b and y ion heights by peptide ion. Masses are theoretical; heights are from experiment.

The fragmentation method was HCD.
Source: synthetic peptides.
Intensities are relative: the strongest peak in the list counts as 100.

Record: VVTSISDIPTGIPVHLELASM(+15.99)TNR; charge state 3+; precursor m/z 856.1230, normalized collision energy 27
199.144/16 [b2] 300.192/6 [b3]
387.224/5 [b4] 500.308/4 [b5]
587.340/1 [b6] 594.296/4 [y10++]
624.277/2 [y5] 692.356/22 [y12++]
695.314/2 [y6] 702.367/7 [b7]
777.409/3 [y14++] 808.398/2 [y7]
815.451/4 [b8] 827.933/2 [y15++]
876.459/100 [y16++] 933.001/16 [y17++]
937.441/4 [y8] 990.515/11 [y18++]
1034.031/46 [y19++] 1050.525/3 [y9]
1090.573/7 [y20++] 1134.089/9 [y21++]
1184.612/18 [y22++] 1187.584/2 [y10]
1383.705/17 [y12] 1751.911/2 [y16]

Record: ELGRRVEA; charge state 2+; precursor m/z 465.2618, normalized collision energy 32
306.682/20 [b5++] 400.741/100 [y7++]
420.738/70 [b7++] 456.257/90 [b4]

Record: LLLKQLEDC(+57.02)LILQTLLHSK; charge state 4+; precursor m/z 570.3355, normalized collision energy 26
147.113/1 [y1] 227.175/42 [b2]
234.145/5 [y2] 371.204/8 [y3]
413.743/3 [y7++] 419.773/1 [b7++]
470.285/14 [y8++] 480.934/1 [y12+++]
484.288/14 [y4] 526.827/13 [y9++]
557.302/12 [b9++] 583.369/12 [y10++]
596.413/3 [b5] 597.372/10 [y5]
613.844/9 [b10++] 647.028/16 [y16+++]
663.384/14 [y11++] 670.386/6 [b11++]
684.722/100 [y17+++] 698.420/23 [y6]
709.497/3 [b6] 720.898/22 [y12++]
722.417/31 [y18+++] 785.419/14 [y13++]
826.478/19 [y7] 838.540/3 [b7]
841.961/5 [y14++] 905.990/14 [y15++]
939.562/22 [y8] 953.567/3 [b8]
1052.646/3 [y9] 1113.597/9 [b9]
1226.681/8 [b10]